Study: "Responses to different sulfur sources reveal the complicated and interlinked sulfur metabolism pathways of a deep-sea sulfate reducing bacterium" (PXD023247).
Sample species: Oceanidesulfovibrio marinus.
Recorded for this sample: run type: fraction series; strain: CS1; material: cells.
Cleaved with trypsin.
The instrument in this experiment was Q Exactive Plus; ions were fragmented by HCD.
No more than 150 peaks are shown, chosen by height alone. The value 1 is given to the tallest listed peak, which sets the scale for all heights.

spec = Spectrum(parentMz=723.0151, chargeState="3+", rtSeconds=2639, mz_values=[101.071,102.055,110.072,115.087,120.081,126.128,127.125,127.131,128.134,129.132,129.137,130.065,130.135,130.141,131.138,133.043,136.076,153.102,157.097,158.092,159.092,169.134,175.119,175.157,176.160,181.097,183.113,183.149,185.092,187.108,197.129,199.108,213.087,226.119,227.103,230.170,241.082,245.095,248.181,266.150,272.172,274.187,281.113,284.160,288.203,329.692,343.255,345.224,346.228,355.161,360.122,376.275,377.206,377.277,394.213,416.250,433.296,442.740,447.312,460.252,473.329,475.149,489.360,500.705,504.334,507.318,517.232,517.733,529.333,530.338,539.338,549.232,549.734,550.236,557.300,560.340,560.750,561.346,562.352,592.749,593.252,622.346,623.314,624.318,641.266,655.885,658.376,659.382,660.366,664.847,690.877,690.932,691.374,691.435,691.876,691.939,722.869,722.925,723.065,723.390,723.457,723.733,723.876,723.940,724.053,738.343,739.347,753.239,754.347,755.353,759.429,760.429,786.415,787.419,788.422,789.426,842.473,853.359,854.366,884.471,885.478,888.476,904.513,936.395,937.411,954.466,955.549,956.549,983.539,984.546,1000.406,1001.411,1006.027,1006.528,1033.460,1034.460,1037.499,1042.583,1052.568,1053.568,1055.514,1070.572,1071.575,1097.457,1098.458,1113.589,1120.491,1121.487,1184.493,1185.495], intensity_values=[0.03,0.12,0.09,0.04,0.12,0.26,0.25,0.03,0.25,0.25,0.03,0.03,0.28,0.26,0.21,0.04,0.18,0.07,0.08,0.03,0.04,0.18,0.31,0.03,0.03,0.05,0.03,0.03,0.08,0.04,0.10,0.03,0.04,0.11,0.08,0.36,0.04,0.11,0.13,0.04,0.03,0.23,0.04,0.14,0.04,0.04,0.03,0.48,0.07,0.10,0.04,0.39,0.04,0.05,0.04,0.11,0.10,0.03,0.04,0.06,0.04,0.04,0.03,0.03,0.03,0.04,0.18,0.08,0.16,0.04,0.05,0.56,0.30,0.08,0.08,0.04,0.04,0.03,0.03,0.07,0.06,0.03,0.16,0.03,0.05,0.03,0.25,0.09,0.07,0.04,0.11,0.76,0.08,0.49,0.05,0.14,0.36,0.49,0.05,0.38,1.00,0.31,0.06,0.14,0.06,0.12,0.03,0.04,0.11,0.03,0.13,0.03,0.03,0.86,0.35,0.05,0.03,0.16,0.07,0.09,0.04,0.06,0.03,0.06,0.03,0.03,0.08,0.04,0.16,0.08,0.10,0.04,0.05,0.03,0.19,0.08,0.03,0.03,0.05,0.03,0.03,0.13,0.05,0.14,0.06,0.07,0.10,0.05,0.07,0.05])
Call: (+229.16)-WLEEPVSPM(+15.99)DDYDGLR
Assignment confidence: near certain, 99%
Lower-ranked matches: none
Calculated monoisotopic mass: 2166.0142 Da
Bonds covered: 14 of 15
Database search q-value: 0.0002
Peak identities: b4 (787.42); y9^2 (549.23); y3 (345.22); whole tag (230.17); b4 13C (788.42); y1 (175.12); y9^2 13C (549.73); tag reporter (130.14); tag reporter (130.14); tag reporter (126.13); tag reporter (129.13); b3 (658.38); tag reporter (127.13); tag reporter (128.13); tag reporter (131.14); y9-64 (1033.46); y9-64^2 (517.23); int PV-28 (169.13); Imm-Y (136.08); b2 (529.33); b6 (983.54); y5 (623.31); y9 (1097.46); int PVS (284.16); b7 (1070.57); a4 (759.43); y6 (738.34); Imm-E (102.06); int PM(+15.99) (245.10); b1 (416.25); y8 (1000.41); y10-64 (1120.49); int PV (197.13); b5 (884.47); b3 13C (659.38); int SP-28 (157.10); a6 (955.55); y9-64 13C (1034.46); y9-64^2 13C (517.73); int SP (185.09); y9^2 13C2 (550.24); int EP (227.10); b6 13C (984.55); y10^2 (592.75); y10 (1184.49); y3 13C (346.23); y4 (460.25); y10^2 13C (593.25); y9 13C (1098.46); y10 13C (1185.50); b4 13C2 (789.43); b7 13C (1071.58); y10-64 13C (1121.49); b7-18 (1052.57); Imm-W (159.09); a6 13C (956.55); int VS (187.11); y10-64^2 (560.75); int PM(+15.99)DD (475.15); int PM(+15.99)DDYD (753.24); b2 13C (530.34); y8 13C (1001.41); y2 (288.20); b5 13C (885.48); int PM(+15.99)D (360.12); int PVS-18 (266.15); y1-17 (158.09); y8^2 (500.71); a4 13C (760.43); a7 (1042.58); b7-18 13C (1053.57); int EP-28 (199.11); y6 13C (739.35); y5 13C (624.32); tag reporter (127.13); tag reporter (129.14)